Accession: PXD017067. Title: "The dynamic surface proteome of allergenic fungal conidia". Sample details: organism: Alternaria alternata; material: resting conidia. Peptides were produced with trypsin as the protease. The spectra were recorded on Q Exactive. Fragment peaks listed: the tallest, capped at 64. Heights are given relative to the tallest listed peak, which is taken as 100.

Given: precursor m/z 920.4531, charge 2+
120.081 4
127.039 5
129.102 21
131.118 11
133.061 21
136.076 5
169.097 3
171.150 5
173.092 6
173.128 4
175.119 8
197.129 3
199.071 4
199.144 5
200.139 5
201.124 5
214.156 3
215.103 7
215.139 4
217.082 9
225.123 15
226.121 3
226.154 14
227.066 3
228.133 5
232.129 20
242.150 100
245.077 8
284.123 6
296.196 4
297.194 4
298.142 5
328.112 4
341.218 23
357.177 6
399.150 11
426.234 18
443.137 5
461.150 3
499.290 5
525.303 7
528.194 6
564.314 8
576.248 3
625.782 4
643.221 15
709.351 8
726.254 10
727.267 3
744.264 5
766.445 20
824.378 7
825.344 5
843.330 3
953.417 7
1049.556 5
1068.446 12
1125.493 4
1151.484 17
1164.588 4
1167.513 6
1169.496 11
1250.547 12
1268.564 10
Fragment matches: y1 = 133.061; y2 = 232.129; b2 = 242.150; b3 = 341.218; b7 = 766.445; b10 = 1049.556; b11 = 1164.588; y2-NH3 = 215.103; b2-NH3 = 225.123; a2 = 214.156; internal-EPG = 284.123; internal-PKA = 297.194; internal-AEP = 298.142; internal-PGED = 399.150; internal-PKAE = 426.234; internal-DEDT = 461.150; internal-PGEDE = 528.194; internal-PGEDED = 643.221
Call: IQVPKAEPGEDEDTVVN
Conf.: fairly confident
Modifications: none
Elemental formula: C78H126N20O31
Theoretical neutral mass: 1838.8898 Da
Precursor error: +1.0 ppm
Matched intensity: 48%
Bonds covered: 7 of 16
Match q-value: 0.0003